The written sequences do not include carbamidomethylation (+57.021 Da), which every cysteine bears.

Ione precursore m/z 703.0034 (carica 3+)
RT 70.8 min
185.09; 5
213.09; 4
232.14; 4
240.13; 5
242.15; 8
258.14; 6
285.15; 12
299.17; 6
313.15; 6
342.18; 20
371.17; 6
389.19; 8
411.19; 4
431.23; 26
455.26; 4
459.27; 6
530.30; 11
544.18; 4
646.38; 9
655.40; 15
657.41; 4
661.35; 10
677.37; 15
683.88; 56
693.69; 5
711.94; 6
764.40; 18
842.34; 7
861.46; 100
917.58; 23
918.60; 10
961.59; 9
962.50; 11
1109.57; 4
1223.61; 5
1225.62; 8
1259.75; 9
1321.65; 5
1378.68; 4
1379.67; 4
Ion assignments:
  232.14 y2
  459.27 y4
  530.30 y5
  677.37 y6
  764.40 y7
  861.46 y8
  431.23 y8++
  962.50 y9
  1109.57 y10
  1321.65 y12
  1378.68 y13
  285.15 b2
  342.18 b3
  455.26 b4
  185.09 internal PS
  213.09 internal PD
  299.17 internal QGI
  1379.67 y13 13C
Call: [Carbamyl]-LQGINCGPDFTPSFANLGR
Probability: 99%
Also possible: n/a
Formula: C91H139N27O29S
Calculated mass: 2105.9953 Da
Bonds covered: 13 of 18
Protein match: Eukaryotic translation initiation factor 4 gamma 1 (EIF4G1, Q04637)
Position in protein: 657-675
Protein's organism: Homo sapiens

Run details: The sample analysed here came from Homo sapiens. Sample conditions: strain: BT-474; material: cultured breast cancer cells; extract: full proteome, hydrophilic strong anion exchange fractionation; fraction: 5. Digestion protease: trypsin. Fragmentation method: HCD.